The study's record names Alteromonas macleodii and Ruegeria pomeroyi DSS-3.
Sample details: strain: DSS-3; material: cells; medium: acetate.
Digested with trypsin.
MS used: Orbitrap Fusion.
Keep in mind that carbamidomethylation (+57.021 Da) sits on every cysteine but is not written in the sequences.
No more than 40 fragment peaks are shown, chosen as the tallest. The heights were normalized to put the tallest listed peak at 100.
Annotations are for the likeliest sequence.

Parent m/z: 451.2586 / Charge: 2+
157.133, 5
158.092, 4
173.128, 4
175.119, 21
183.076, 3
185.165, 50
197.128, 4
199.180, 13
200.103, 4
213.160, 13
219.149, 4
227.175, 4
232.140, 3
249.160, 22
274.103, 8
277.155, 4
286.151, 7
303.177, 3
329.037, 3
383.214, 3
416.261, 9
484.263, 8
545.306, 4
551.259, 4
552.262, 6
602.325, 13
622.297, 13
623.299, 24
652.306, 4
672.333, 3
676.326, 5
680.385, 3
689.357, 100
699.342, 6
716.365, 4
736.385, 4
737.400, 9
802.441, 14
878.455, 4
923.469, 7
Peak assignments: 175.119: y1 +R; 303.177: y2 +Q; 416.261: y3 +I; 545.306: y4 +E; 602.325: y5 +G; 689.357: y6 +S; 802.441: y7 +L; 213.160: b2 +VL; 158.092: y1-NH3; 286.151: y2-NH3; 672.333: y6-NH3; 185.165: a2; 274.103: internal-SGE
Candidate sequences:
1) VLSGEIQR (confidence 99%)
Modified residues: none
Elemental formula: C38H68N12O13
Backbone bonds with an ion: 7 of 7
Protein match: Adenylate/guanylate cyclase (SPO0688, Q5LVL2)
Residues: 216-223
Protein's organism: Ruegeria pomeroyi
Measured neutral mass: 900.503 Da
Likely co-fragmented peptide: IIAQGEGPVTAHR [z=3] - 227.175: b2; 383.214: y3; 484.263: y4; 680.385: y6; 737.400: y7; 923.469: y9